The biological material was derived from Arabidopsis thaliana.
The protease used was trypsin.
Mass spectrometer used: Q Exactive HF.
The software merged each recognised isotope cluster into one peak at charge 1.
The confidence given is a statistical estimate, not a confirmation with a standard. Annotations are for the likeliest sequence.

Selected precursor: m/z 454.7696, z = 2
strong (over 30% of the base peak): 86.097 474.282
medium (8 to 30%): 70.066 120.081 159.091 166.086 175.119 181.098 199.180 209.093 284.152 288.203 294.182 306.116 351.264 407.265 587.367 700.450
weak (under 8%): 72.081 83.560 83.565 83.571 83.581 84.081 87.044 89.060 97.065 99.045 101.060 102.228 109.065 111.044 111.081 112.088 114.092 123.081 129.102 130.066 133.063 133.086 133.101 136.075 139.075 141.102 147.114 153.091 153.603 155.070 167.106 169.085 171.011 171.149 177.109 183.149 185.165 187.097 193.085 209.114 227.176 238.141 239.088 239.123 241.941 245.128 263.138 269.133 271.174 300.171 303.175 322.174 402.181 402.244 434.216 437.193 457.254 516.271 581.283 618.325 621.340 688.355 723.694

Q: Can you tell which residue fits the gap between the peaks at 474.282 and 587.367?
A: It works out to 113.085, which fits leucine or isoleucine (L/I) (residue mass 113.084).

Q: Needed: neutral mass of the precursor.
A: 907.525 Da, from (m/z − 1.00728) × 2.

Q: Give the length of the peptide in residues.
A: 7 residues in total.

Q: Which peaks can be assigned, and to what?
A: [(175.12, "y1"), (288.20, "y2"), (474.28, "y3"), (587.37, "y4"), (700.45, "y5"), (209.09, "b2"), (322.17, "b3"), (621.34, "b5"), (271.17, "y2-17"), (457.25, "y3-17"), (181.10, "a2"), (199.18, "internal LI-28"), (227.18, "internal LI"), (300.17, "internal IW"), (70.07, "Imm-P"), (86.10, "Imm-L/I"), (112.09, "Imm-R-17"), (159.09, "Imm-W")]

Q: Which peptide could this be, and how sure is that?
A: [-17.0265]-QPLIWLR - 98%

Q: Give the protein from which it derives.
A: AT5g35440/MOK9_2 (NOT10, Q93ZI7), residues 444 to 450; it is shared, with other genes numbering 4.

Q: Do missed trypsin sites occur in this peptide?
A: No.